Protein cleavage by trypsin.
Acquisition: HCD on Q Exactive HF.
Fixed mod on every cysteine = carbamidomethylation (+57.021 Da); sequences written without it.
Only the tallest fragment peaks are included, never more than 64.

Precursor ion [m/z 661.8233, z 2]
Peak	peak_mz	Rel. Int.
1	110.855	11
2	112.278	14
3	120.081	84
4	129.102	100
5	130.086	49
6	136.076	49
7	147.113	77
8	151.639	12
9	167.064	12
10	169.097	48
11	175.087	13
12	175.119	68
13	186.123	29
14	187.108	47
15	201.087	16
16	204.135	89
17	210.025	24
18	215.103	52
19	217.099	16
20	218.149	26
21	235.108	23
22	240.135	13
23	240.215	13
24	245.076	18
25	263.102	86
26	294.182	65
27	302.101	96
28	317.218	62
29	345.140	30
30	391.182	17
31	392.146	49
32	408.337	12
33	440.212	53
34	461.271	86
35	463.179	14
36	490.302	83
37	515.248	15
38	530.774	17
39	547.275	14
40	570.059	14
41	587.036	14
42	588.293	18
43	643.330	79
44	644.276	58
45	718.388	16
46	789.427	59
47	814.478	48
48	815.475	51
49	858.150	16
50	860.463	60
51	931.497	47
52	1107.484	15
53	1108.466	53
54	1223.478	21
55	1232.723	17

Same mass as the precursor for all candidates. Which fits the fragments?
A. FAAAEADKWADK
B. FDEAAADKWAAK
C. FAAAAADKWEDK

B
b and y ion matches: 2 for A, 11 for B and 3 for C.

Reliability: 0.99
Assignments:
| m/z | ion |
|---|---|
| 147.11 | y1 |
| 218.15 | y2 |
| 718.39 | y6 |
| 789.43 | y7 |
| 860.46 | y8 |
| 931.50 | y9 |
| 530.77 | y10²⁺ |
| 588.29 | y11²⁺ |
| 263.10 | b2 |
| 392.15 | b3 |
| 463.18 | b4 |
| 129.10 | y1-H2O |
| 130.09 | y1-NH3 |
| 235.11 | a2 |
| 120.08 | immonium F |